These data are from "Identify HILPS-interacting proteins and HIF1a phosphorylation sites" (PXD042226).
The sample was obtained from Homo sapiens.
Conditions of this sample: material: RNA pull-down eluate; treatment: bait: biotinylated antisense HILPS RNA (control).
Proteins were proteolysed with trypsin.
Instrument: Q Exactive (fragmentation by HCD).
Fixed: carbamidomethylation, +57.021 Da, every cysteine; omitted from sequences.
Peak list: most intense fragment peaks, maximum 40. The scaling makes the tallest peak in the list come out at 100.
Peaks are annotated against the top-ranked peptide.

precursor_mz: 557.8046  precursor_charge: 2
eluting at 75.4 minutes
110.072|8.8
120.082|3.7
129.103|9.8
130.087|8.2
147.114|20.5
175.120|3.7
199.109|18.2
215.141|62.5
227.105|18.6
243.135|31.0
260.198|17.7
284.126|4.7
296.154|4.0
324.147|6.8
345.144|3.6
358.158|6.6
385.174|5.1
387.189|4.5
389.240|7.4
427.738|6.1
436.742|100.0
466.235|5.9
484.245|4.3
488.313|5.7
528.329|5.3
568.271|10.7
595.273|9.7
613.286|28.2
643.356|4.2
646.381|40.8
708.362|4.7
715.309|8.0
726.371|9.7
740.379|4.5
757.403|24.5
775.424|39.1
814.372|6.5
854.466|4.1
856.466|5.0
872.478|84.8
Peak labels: y1 = 147.114; y2 = 260.198; y3 = 389.240; y4 = 488.313; y6 = 646.381; y7 = 775.424; y8 = 872.478; y8^2 = 436.742; b2 = 243.135; b7 = 726.371; y1-18 = 129.103; y1-17 = 130.087; y8-18 = 854.466; y8-18^2 = 427.738; b7-18 = 708.362; a2 = 215.141; internal EP-28 = 199.109; internal EP = 227.105; internal PEG = 284.126; internal PEGT = 385.174; internal EGTV = 387.189; internal PEGTV = 484.245; internal PEGTVE = 613.286
What it could be:
#1 LEPEGTVEIK | 99%
PTMs: none
Theoretical neutral mass: 1113.5918 Da
Backbone bonds with an ion: 7 of 9